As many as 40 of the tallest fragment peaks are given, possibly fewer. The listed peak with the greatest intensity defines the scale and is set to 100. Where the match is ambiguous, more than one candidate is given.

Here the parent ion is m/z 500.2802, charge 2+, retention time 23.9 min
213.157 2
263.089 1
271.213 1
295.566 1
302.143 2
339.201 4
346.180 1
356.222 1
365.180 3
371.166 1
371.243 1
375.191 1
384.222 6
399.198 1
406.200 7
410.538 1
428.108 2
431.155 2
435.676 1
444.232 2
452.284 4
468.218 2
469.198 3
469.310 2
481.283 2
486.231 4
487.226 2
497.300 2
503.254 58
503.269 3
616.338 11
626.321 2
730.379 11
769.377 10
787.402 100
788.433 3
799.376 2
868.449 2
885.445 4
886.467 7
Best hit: LVGNLPSSGR - 0.99
PTMs: none
Calculated mass: 998.5509 Da
Explained intensity: 77%
Bond coverage: 6 of 9
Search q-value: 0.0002
Source protein: Galectin-3-binding protein A-like (LOC113047552, A0A6P6JXQ4)
Residues whose order the peaks leave open: S7-R10
What each peak is:
* 213.157 = b2
* 302.143 = y3-NH3
* 384.222 = b4
* 406.200 = y4
* 469.310 = a5
* 486.231 = y5-NH3
* 497.300 = b5
* 503.254 = y5
* 616.338 = y6
* 730.379 = y7
* 787.402 = y8
* 868.449 = y9-H2O
* 886.467 = y9

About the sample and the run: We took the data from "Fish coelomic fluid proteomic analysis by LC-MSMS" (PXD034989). Proteolysis was carried out with trypsin. MS/MS acquired on timsTOF Pro.